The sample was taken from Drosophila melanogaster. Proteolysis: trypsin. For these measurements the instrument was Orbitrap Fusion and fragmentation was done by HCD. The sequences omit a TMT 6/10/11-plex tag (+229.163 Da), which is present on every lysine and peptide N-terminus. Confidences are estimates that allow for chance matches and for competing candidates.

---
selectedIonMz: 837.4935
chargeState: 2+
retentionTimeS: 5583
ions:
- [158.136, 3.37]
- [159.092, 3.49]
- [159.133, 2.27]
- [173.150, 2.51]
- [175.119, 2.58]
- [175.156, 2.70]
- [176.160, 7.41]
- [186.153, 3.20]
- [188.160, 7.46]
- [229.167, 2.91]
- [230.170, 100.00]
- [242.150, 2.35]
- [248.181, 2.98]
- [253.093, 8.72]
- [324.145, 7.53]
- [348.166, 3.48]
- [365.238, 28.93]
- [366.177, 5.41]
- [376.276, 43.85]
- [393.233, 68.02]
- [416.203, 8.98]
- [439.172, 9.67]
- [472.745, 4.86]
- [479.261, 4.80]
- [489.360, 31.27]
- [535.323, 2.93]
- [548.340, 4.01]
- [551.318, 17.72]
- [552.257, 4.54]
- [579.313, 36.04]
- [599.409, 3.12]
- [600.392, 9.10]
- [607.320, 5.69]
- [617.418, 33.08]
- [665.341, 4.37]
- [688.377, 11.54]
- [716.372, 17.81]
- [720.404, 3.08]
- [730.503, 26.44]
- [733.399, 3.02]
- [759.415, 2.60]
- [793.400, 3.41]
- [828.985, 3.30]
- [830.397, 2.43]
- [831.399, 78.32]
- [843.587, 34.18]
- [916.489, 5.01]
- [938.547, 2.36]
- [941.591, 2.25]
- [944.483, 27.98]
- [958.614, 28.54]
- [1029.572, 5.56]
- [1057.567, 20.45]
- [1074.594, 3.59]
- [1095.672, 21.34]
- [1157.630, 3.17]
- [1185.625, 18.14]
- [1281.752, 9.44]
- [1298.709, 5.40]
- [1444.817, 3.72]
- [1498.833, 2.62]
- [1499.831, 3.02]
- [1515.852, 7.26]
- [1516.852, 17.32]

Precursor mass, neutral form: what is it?
M = (m/z − 1.00728) × 2 = 1672.972 Da.

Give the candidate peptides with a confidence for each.
YWHDLLQLK
Reliability: near certain
Close rivals: n/a

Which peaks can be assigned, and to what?
230.170 [tag ion], 831.399 [b4], 393.233 [b1], 376.276 [y1], 579.313 [b2], 843.587 [y5], 617.418 [y3], 489.360 [y2], 365.238 [a1], 958.614 [y6], 944.483 [b5], 730.503 [y4], 1095.672 [y7], 1057.567 [b6], 1185.625 [b7], 716.372 [b3], 551.318 [a2], 688.377 [a3], 439.172 [WHD internal], 1281.752 [y8], 600.392 [y3-NH3], 416.203 [b4²⁺], 253.093 [HD internal], 324.145 [WH internal], 1029.572 [a6], 366.177 [HDL internal], 1298.709 [b8], 916.489 [a5], 472.745 [b5²⁺], 479.261 [HDLL internal], 552.257 [WHDL internal], 548.340 [y7²⁺], 159.092 [Imm-W], 828.985 [parent-NH3²⁺], 1157.630 [a7], 599.409 [y3-H2O], 242.150 [LQ internal], 941.591 [y6-NH3]